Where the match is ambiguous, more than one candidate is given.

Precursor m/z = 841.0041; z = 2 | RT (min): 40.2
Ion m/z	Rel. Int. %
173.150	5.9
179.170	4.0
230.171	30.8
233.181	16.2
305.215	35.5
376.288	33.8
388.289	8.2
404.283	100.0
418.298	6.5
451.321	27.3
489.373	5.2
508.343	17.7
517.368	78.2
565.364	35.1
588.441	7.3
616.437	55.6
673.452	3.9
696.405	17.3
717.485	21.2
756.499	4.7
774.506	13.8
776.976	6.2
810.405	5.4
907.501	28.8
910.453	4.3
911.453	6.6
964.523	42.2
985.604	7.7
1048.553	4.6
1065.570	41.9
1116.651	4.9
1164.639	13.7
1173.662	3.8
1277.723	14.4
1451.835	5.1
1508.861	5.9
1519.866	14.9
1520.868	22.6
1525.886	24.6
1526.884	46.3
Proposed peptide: (+304.21)-VLVTGPNMGGK(+304.21) (0.99)
Chemical formula: C62[13C]14H131N15[15N]4O20S
Theoretical neutral mass: 1679.9890 Da
Matched intensity: 74%
Bonds covered: 9 of 10
Protein match: DNA mismatch repair protein Msh6 (MSH6, P52701)
Taxon: Homo sapiens
Observed mass: 1679.994 Da
Order taken from the database: P6-N7
Annotated peaks:
451.321: y1
508.343: y2
565.364: y3
696.405: y4
907.501: y6
964.523: y7
1065.570: y8
1164.639: y9
1277.723: y10
404.283: b1
517.368: b2
616.437: b3
717.485: b4
774.506: b5
985.604: b7
1116.651: b8
1173.662: b9
1048.553: y8-NH3
756.499: b5-H2O
376.288: a1
489.373: a2
588.441: a3
305.215: cleaved tag

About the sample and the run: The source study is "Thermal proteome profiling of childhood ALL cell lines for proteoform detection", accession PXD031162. Species: Homo sapiens. Sample details: material: cells; health: childhood B cell precursor acute lymphoblastic leukemia; extract: soluble protein after heat treatment; fraction: 56. Digest: trypsin. Mass spectrometer: Q Exactive HF. Fragmentation method: HCD.